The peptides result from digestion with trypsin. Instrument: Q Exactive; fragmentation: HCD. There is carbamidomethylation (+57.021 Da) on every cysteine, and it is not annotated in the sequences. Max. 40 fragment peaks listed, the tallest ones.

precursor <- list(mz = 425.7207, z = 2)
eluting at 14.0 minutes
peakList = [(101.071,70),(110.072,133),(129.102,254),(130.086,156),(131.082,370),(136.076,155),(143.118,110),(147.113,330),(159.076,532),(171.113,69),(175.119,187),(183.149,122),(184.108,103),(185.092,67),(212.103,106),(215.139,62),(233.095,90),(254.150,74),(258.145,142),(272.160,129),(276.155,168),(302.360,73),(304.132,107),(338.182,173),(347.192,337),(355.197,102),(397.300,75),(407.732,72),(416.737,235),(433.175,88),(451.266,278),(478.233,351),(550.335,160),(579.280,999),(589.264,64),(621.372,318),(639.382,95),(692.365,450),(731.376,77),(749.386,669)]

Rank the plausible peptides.
TGLTMAEK, probability 99%

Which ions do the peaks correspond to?
147.113 y1 | 276.155 y2 | 347.192 y3 | 478.233 y4 | 579.280 y5 | 692.365 y6 | 749.386 y7 | 159.076 b2 | 272.160 b3 | 129.102 y1-18 | 130.086 y1-17 | 258.145 y2-18 | 731.376 y7-18 | 254.150 b3-18 | 355.197 b4-18 | 131.082 a2 | 143.118 internal GL-28 | 171.113 internal GL | 215.139 internal LT | 233.095 internal TM | 304.132 internal TMA | 433.175 internal TMAE

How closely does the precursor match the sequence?
The deviation from the calculated m/z of 425.7206 is +0.3 ppm.

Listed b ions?
b2 and b3.